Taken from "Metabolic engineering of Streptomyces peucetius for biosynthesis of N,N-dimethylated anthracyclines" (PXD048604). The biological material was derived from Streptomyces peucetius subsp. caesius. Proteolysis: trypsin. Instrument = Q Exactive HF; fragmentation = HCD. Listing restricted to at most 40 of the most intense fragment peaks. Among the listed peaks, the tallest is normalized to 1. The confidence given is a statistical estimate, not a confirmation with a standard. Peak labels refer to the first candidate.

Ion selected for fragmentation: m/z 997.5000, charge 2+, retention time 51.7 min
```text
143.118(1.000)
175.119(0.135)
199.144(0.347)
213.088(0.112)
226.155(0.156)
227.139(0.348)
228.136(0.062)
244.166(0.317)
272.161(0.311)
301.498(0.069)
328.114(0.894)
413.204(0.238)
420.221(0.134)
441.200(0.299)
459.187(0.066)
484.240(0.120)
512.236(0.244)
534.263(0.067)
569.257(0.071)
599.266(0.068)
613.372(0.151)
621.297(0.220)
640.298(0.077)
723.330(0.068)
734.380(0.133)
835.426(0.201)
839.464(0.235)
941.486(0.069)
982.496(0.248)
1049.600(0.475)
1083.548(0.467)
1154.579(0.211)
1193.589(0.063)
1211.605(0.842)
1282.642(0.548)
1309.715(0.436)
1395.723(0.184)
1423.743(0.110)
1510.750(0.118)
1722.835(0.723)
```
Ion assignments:
mz,ion
175.119,y1 +R
420.221,y4 +TGS
534.263,y5 +N
621.297,y6 +S
734.380,y7 +I
835.426,y8 +T
982.496,y9 +F
1083.548,y10 +T
1154.579,y11 +A
1211.605,y12 +G
1282.642,y13 +A
1395.723,y14 +L
1510.750,y15 +D
1722.835,y17 +PD
272.161,b2 +[Carbamidomethyl]-IT
484.240,b4 +PD
599.266,b5 +D
1193.589,y12-H2O
143.118,a1
244.166,a2
213.088,int PD
328.114,int PDD
441.200,int PDDL
512.236,int PDDLA
569.257,int PDDLAG
Interpretation: [Carbamidomethyl]-ITPDDLAGATFTISNTGSR, probability 70%
Neutral mass: 1992.985 Da